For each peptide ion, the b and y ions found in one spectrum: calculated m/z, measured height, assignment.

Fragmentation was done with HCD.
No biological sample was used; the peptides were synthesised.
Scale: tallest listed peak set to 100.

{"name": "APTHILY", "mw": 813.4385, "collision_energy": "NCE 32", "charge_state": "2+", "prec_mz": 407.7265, "mz": [169.097, 182.081, 260.648, 295.165, 372.208, 407.204, 520.288, 545.308, 633.372, 646.356, 743.409], "intensity": [6, 100, 1, 43, 10, 54, 43, 6, 10, 6, 6], "ann": ["b2", "y1", "b5^2+", "y2", "y6^2+", "b4", "b5", "y4", "b6", "y5", "y6"]}

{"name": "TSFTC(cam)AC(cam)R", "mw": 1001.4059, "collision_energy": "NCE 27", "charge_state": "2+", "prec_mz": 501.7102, "mz": [175.119, 189.087, 283.612, 334.136, 335.150, 336.155, 406.187, 407.670, 437.203, 451.186, 566.217, 667.265, 668.271, 814.333, 901.365], "intensity": [8, 35, 3, 9, 6, 5, 18, 31, 4, 4, 59, 100, 20, 78, 16], "ann": ["y1", "b2", "y4^2+", "y5^2+", "y2", "b3", "y3", "y6^2+", "b4", "y7^2+", "y4", "y5", "b6", "y6", "y7"]}

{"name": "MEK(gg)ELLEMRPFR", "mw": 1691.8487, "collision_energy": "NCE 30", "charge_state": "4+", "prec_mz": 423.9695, "mz": [175.119, 210.124, 261.090, 288.174, 316.639, 353.694, 418.216, 419.240, 474.758, 478.262, 503.228, 521.277, 531.300, 595.821, 632.271, 745.355], "intensity": [7, 1, 9, 2, 1, 47, 64, 15, 100, 4, 2, 2, 47, 43, 4, 2], "ann": ["y1", "y3^2+", "b2", "y4^2+", "b4^2+", "y5^2+", "y6^2+", "y3", "y7^2+", "y10^3+", "b3", "y11^3+", "y8^2+", "y9^2+", "b4", "b5"]}

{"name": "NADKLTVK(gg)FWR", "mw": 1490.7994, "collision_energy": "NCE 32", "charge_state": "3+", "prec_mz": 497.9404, "mz": [175.119, 186.087, 361.198, 375.706, 425.240, 508.267, 542.293, 596.353, 643.341, 653.867, 689.385, 750.405, 849.473, 950.521, 1063.605], "intensity": [35, 10, 36, 17, 14, 100, 5, 11, 10, 27, 26, 73, 28, 54, 23], "ann": ["y1", "b2", "y2", "y4^2+", "y5^2+", "y3", "b5", "y8^2+", "b6", "y9^2+", "y10^2+", "y4", "y5", "y6", "y7"]}

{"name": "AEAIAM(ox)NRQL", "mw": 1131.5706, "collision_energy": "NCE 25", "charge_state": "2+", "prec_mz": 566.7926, "mz": [132.102, 201.087, 260.160, 272.124, 374.692, 385.208, 416.262, 431.234, 437.216, 456.245, 466.753, 501.245, 530.305, 531.274, 603.281, 677.340, 748.377, 861.461, 873.425, 932.498, 1001.483], "intensity": [2, 53, 4, 85, 8, 21, 5, 14, 3, 6, 34, 12, 17, 5, 4, 29, 100, 25, 6, 31, 1], "ann": ["y1", "b2", "y2", "b3", "y6^2+", "b4", "y3", "y7^2+", "b8^2+", "b5", "y8^2+", "b9^2+", "y4", "y9^2+", "b6", "y5", "y6", "y7", "b8", "y8", "b9"]}

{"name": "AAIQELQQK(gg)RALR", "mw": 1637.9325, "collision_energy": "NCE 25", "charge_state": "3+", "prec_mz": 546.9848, "mz": [143.081, 175.119, 256.166, 379.243, 384.224, 443.272, 507.302, 513.267, 563.844, 628.365, 692.394, 748.936, 754.409, 784.455], "intensity": [6, 1, 6, 1, 2, 3, 7, 3, 15, 46, 100, 40, 1, 6], "ann": ["b2", "y1", "b3", "y5^2+", "b4", "y6^2+", "y7^2+", "b5", "y8^2+", "y9^2+", "y10^2+", "y11^2+", "b7", "y12^2+"]}

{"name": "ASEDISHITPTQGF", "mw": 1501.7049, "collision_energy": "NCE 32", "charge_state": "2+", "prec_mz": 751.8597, "mz": [159.076, 166.086, 223.108, 351.166, 403.146, 452.214, 477.730, 516.230, 526.256, 549.267, 603.262, 650.314, 669.320, 740.321, 853.405, 954.453, 987.489, 1051.505, 1152.553, 1215.600, 1280.612, 1337.633, 1344.643], "intensity": [14, 54, 40, 25, 17, 8, 4, 5, 3, 68, 3, 10, 5, 40, 55, 100, 8, 5, 13, 2, 11, 4, 2], "ann": ["b2", "y1", "y2", "y3", "b4", "y4", "b9^2+", "b5", "b10^2+", "y5", "b6", "y6", "b13^2+", "b7", "b8", "b9", "y9", "b10", "b11", "y11", "b12", "b13", "y12"]}

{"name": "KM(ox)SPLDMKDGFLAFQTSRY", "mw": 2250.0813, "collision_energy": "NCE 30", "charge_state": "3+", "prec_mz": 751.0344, "mz": [182.081, 276.138, 363.170, 425.214, 526.262, 531.752, 560.262, 633.797, 654.321, 688.333, 690.339, 716.865, 725.857, 782.385, 801.389, 819.374, 872.426, 944.967, 985.510, 988.483, 1062.000, 1062.496, 1132.579, 1189.600, 1304.627], "intensity": [42, 25, 17, 8, 33, 25, 8, 8, 58, 25, 25, 8, 17, 42, 83, 17, 100, 25, 50, 33, 17, 25, 8, 25, 17], "ann": ["y1", "b2", "b3", "y3", "y4", "b9^2+", "b10^2+", "b11^2+", "y5", "b6", "b12^2+", "y12^2+", "b13^2+", "y13^2+", "y6", "b7", "y7", "y16^2+", "y8", "y17^2+", "y18^2+", "b9", "y9", "y10", "y11"]}

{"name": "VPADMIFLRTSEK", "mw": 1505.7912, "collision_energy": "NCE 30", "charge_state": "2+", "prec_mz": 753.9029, "mz": [147.113, 197.128, 268.166, 276.155, 383.193, 464.235, 514.233, 562.810, 620.336, 627.317, 655.842, 704.369, 733.420, 880.489, 993.573, 1124.613, 1239.640, 1310.677, 1360.693, 1407.730], "intensity": [8, 10, 6, 1, 7, 3, 6, 7, 13, 3, 3, 100, 8, 25, 15, 11, 18, 15, 3, 3], "ann": ["y1", "b2", "b3", "y2", "b4", "y4", "b5", "y9^2+", "y5", "b6", "y11^2+", "y12^2+", "y6", "y7", "y8", "y9", "y10", "y11", "b12", "y12"]}

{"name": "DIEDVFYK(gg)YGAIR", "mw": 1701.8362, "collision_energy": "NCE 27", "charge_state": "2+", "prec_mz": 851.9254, "mz": [175.119, 229.118, 358.161, 416.262, 473.188, 572.256, 579.325, 737.870, 821.463, 984.526, 1131.595, 1230.663, 1345.690, 1474.733], "intensity": [13, 24, 16, 19, 46, 14, 32, 13, 43, 75, 100, 18, 29, 17], "ann": ["y1", "b2", "b3", "y4", "b4", "b5", "y5", "y11^2+", "y6", "y7", "y8", "y9", "y10", "y11"]}